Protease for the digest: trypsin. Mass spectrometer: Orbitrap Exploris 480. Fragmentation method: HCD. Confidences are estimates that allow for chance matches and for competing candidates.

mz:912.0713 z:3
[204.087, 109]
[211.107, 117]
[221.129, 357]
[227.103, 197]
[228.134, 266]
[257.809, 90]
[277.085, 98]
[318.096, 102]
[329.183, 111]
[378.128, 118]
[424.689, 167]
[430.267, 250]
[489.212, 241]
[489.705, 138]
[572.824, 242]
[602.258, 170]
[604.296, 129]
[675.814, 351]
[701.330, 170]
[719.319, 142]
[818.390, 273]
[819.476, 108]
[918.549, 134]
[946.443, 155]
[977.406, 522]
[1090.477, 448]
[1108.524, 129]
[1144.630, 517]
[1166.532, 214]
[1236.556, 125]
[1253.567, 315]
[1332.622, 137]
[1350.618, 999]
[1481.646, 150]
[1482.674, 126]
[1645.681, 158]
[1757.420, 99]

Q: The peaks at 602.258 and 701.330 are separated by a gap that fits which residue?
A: Spacing 99.072 -> valine (V), residue mass 99.068.

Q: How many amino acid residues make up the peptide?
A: Its length is 24 residues.

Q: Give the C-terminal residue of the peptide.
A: K (lysine).

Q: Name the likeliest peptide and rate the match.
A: TPSNMAVM(+15.99)EIYMPSGYQVDEEQAK [very high, 98%]

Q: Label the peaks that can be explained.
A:
- 604.296: y5
- 719.319: y6
- 818.390: y7
- 946.443: y8
- 1166.532: y10
- 1350.618: y12
- 675.814: y12^2
- 602.258: b6
- 701.330: b7
- 977.406: b9
- 1253.567: b11
- 1481.646: b13
- 329.183: y3-NH3
- 1332.622: y12-H2O
- 228.134: QV internal
- 277.085: M(+15.99)E internal

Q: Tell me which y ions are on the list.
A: y5, y6, y7, y8, y10 and y12.

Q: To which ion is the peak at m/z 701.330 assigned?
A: The ion b7 gives the peak at m/z 701.330; it corresponds to the first 7 residues (TPSNMAV), charge 1+.

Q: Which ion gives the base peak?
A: m/z 1350.618 is identified as y12, representing the last 12 residues (PSGYQVDEEQAK), charge 1+.

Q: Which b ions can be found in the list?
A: b6, b7, b9, b11 and b13.